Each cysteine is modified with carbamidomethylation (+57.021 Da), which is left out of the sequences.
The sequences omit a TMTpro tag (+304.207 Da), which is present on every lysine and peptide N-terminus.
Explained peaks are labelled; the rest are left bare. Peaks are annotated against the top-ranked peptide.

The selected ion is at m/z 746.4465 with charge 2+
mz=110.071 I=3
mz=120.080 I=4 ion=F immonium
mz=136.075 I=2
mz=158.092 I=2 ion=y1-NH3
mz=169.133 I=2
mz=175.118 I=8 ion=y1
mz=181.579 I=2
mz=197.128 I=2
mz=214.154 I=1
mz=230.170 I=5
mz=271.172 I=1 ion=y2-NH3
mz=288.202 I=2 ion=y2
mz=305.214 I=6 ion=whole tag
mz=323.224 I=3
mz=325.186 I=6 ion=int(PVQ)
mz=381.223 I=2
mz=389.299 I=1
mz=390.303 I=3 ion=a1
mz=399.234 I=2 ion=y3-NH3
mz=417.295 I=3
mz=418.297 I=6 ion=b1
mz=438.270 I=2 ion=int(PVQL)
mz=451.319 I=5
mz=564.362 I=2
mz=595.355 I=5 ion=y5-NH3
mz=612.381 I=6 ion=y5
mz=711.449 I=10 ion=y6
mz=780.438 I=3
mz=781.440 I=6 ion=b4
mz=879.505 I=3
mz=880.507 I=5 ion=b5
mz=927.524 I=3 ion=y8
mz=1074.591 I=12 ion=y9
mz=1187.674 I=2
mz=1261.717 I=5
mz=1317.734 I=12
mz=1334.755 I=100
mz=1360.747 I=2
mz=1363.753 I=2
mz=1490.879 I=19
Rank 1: IFSEVPVQLR (0.99)
Modified residues: only the fixed ones | Calculated monoisotopic mass: 1490.8782 Da | Intensity explained: 32% | Source protein: Calpain-6 (Capn6, O35646) | Position in protein: 486-495 | Protein's organism: Mus musculus

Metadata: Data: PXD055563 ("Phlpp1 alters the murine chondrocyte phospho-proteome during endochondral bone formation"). This one is from Mus musculus. Conditions of this sample: material: chondrocytes; extract: total protein (unenriched); fraction: 01. Protease: trypsin. Recorded on Orbitrap Fusion Lumos.